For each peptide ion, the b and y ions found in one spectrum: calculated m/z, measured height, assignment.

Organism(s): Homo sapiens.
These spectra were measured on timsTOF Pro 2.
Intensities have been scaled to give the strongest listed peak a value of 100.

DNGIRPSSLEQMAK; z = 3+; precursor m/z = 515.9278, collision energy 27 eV
230.0771  22 (b2)
349.1904  25 (y3)
477.2490  24 (y4)
495.7499  45 (y9^2)
573.8004  23 (y10^2)
606.2916  76 (y5)
630.3425  32 (y11^2)
658.8532  100 (y12^2)
715.8746  32 (y13^2)
719.3756  37 (y6)
740.3686  52 (b7)
806.4077  46 (y7)
827.4006  25 (b8)
893.4397  10 (y8)
990.4924  46 (y9)
1197.5858  20 (b11)

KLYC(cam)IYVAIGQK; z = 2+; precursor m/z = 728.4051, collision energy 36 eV
332.1928  45 (y3)
405.2496  29 (b3)
445.2769  27 (y4)
516.3140  29 (y5)
565.2803  69 (b4)
615.3824  15 (y6)
678.3643  13 (b5)
778.4457  100 (y7)
841.4277  50 (b6)
891.5298  12 (y8)
1011.5332  33 (b8)
1051.5604  40 (y9)
1124.6173  55 (b9)
1214.6238  14 (y10)
1309.6973  55 (b11)
1327.7079  54 (y11)

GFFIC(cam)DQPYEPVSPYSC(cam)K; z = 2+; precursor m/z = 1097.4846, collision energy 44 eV
307.1435  100 (y2)
352.1656  75 (b3)
394.1755  84 (y3)
465.2496  78 (b4)
625.2803  73 (b5)
654.2916  45 (y5)
740.3073  20 (b6)
741.3236  67 (y6)
840.3920  82 (y7)
868.3658  38 (b7)
937.4448  64 (y8)
965.4186  18 (b8)
1066.4874  18 (y9)
1257.5245  18 (b10)
1326.6035  49 (y11)
1453.6456  44 (b12)
1540.6777  18 (b13)
1569.6890  82 (y13)

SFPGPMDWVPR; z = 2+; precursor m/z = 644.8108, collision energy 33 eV
371.2401  50 (y3)
389.1819  20 (b4)
557.3195  100 (y4)
672.3464  48 (y5)
803.3868  38 (y6)
900.4396  18 (y7)
957.4611  39 (y8)
1054.5139  70 (y9)

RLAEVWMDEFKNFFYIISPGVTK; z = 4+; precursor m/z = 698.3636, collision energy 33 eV
248.1605  17 (y2)
470.2722  58 (b4)
489.2870  78 (y9^2)
501.3031  100 (y5)
569.3406  91 (b5)
588.3351  35 (y6)
701.4192  51 (y7)
755.4199  35 (b6)
760.3718  31 (b12^2)
833.9059  94 (b13^2)
886.4604  15 (b7)
977.5666  58 (y9)
1018.5135  43 (y17^2)
1130.5299  43 (b9)
1277.5983  63 (b10)

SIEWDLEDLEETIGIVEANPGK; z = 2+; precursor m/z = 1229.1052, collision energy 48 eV
330.1660  58 (b3)
486.2671  100 (y5)
615.3097  49 (y6)
714.3781  51 (y7)
873.3989  26 (b7)
1098.6154  23 (y11)
1101.5099  26 (b9)
1227.6580  93 (y12)
1356.7006  23 (y13)
1630.7483  26 (b14)

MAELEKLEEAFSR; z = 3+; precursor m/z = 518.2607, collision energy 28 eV
332.1275  24 (b3)
409.2194  23 (y3)
445.2115  35 (b4)
480.2565  61 (y4)
490.2640  82 (y8^2)
554.7853  20 (y9^2)
609.2991  42 (y5)
611.3273  73 (y10^2)
675.8486  100 (y11^2)
711.3672  66 (y12^2)
738.3417  25 (y6)
851.4258  46 (y7)
944.4758  23 (b8)
979.5207  45 (y8)
1108.5634  37 (y9)

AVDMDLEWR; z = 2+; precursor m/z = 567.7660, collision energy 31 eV
286.1397  22 (b3)
361.1983  59 (y2)
490.2408  60 (y3)
603.3250  49 (y4)
718.3519  62 (y5)
849.3923  19 (y6)
964.4193  100 (y7)

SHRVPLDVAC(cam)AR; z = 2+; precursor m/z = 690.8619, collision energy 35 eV
225.0982  91 (b2)
381.1993  52 (b3)
480.2677  13 (b4)
576.2922  100 (y5)
690.4045  69 (b6)
691.3192  13 (y6)
805.4315  39 (b7)
901.4560  34 (y8)
904.4999  51 (b8)
975.5370  14 (b9)
1000.5244  17 (y9)